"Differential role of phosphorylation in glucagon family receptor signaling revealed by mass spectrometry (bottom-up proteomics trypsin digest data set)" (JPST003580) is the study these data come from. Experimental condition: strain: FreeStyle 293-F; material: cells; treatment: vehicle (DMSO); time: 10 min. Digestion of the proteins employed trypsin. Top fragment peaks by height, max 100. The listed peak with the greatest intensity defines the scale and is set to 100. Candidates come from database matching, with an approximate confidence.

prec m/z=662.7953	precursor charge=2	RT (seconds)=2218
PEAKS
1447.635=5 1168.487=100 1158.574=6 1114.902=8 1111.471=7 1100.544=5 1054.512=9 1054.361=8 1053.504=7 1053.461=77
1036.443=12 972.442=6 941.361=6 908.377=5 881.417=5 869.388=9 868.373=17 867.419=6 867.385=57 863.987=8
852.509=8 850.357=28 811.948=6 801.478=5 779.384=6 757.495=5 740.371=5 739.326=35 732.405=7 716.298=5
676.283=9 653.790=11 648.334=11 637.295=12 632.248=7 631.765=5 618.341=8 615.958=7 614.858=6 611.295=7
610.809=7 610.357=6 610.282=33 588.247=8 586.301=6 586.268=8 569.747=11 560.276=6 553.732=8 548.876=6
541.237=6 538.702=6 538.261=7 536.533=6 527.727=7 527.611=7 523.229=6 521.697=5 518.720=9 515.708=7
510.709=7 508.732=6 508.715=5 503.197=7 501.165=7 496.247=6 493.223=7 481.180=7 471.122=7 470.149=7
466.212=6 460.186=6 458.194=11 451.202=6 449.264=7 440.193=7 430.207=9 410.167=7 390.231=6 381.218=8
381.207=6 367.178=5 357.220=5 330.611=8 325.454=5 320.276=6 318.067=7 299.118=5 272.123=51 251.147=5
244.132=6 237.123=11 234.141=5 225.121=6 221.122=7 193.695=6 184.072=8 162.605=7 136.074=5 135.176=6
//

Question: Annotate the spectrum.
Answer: y2+ = 234.141 | y3+ = 381.218 | y4+ = 496.247 | y5+ = 610.282 | y6+ = 739.326 | y7+ = 867.385 | y8+ = 1053.461 | y9+ = 1168.487 | b2+ = 272.123 | b4+ = 586.268 | y7-NH3+ = 850.357 | y8-NH3+ = 1036.443 | y8-NH3++ = 518.720 | b3-H2O+ = 440.193 | a2+ = 244.132 | a3+ = 430.207 | precursor-H2O++ = 653.790

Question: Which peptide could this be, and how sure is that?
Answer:
1. (cam)-VDWQENDFSK (85%)

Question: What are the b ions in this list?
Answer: b2 and b4.